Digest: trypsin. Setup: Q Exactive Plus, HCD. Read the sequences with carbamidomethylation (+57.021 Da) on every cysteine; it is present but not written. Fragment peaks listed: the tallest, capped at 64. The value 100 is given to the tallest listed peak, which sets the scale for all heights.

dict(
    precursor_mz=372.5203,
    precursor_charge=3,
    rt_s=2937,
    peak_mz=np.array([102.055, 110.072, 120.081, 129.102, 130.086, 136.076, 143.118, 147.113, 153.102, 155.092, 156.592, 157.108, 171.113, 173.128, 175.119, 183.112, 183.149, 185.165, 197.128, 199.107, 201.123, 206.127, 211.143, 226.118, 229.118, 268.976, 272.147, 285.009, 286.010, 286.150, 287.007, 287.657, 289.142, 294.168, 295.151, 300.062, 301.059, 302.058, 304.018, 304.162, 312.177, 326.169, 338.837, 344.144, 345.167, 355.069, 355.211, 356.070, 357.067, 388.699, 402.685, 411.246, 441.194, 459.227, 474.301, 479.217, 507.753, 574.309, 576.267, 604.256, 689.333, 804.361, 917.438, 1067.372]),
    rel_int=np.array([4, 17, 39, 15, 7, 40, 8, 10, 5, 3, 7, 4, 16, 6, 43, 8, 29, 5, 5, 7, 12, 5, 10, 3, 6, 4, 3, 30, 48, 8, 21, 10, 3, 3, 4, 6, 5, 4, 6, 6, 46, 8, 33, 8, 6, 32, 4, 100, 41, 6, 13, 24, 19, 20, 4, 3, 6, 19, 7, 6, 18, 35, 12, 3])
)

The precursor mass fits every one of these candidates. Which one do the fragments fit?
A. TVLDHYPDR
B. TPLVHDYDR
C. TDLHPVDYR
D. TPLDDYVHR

Answer: D

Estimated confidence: high
Identified fragments:
175.119	y1
312.177	y2
156.592	y2(2+)
411.246	y3
206.127	y3(2+)
574.309	y4
287.657	y4(2+)
689.333	y5
345.167	y5(2+)
402.685	y6(2+)
917.438	y7
459.227	y7(2+)
507.753	y8(2+)
338.837	y8(3+)
199.107	b2
157.108	y1-H2O
294.168	y2-H2O
295.151	y2-NH3
171.113	a2
326.169	internal PLD
344.144	internal LDD
441.194	internal PLDD
604.256	internal PLDDY
110.072	imm H
136.076	imm Y